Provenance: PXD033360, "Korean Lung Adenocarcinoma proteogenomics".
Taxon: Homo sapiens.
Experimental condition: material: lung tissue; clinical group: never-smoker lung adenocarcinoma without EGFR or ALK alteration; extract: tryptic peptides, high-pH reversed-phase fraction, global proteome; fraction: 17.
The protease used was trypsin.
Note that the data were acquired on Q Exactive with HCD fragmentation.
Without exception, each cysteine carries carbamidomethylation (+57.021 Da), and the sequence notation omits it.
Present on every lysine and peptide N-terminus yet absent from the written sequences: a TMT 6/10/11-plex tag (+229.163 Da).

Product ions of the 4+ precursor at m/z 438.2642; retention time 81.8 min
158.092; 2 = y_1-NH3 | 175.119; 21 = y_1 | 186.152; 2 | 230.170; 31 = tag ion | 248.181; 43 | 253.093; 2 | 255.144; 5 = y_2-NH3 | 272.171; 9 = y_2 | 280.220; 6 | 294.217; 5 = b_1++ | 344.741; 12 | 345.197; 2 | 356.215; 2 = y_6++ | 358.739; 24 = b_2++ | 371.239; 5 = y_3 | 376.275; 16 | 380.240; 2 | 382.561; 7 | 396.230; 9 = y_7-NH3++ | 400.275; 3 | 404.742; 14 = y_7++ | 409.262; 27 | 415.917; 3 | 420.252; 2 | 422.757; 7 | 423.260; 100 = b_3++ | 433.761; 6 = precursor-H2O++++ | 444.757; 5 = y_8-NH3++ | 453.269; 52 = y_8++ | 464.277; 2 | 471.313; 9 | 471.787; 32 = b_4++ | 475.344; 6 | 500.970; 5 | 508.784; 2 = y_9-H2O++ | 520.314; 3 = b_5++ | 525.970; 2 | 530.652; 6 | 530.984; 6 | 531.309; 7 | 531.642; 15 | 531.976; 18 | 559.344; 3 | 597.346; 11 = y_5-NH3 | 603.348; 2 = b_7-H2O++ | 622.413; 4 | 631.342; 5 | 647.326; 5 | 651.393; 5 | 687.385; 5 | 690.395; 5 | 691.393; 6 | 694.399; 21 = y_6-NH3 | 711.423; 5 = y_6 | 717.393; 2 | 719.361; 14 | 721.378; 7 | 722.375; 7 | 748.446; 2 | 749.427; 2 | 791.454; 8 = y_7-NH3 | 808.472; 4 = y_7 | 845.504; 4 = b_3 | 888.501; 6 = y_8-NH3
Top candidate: KEEPPPSRVPR
Match probability: 0.99
Alternatives: none close
Modifications: only the fixed ones
Formula: C72[13C]8H134N20[15N]2O21
Calculated monoisotopic mass: 1749.0303 Da
Cleavages seen: 8 of 10
Source protein: Arf-GAP with Rho-GAP domain, ANK repeat and PH domain-containing protein 1 (ARAP1, Q96P48)
Residues: 249-259
Taxon: Homo sapiens
Observed mass: 1749.028 Da